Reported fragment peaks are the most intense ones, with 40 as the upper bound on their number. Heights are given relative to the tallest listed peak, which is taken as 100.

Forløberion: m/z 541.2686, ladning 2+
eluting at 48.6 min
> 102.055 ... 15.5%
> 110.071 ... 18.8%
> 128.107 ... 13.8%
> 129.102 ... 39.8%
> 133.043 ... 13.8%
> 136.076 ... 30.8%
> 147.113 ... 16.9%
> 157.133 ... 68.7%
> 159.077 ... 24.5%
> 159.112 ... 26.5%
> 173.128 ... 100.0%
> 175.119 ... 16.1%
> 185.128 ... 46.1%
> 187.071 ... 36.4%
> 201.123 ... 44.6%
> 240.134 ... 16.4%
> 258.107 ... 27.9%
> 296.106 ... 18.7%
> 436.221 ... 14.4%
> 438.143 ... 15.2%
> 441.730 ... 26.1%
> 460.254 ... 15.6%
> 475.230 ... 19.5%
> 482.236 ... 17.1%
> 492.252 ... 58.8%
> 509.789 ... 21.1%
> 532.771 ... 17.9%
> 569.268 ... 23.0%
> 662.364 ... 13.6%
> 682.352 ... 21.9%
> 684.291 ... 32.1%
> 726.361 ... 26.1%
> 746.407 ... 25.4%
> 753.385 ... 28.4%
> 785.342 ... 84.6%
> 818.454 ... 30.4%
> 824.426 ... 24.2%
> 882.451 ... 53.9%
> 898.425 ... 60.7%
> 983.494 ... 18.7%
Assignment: DAAAASLYGSR
Match probability: 98%
Modifications: none | Molecular formula: C45H72N14O17 | Precursor mass error: +2.5 ppm | Matched intensity: 19% | Measured neutral mass: 1080.523 Da
Annotated peaks: 175.119 y1; 482.236 y4; 682.352 y6; 753.385 y7; 824.426 y8; 187.071 b2; 258.107 b3; 159.077 a2; 136.076 Y immonium
Apparently also in the isolation window: AIITDSYSGR/2 at m/z 541.78, with 185.128 b2; 569.268 y5; 684.291 y6; 785.342 y7; 898.425 y8

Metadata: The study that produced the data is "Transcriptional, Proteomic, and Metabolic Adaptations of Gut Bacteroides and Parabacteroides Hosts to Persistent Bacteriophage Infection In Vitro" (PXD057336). The protease here was trypsin. Peptides were fragmented with HCD and the spectra were recorded on Orbitrap Exploris 480.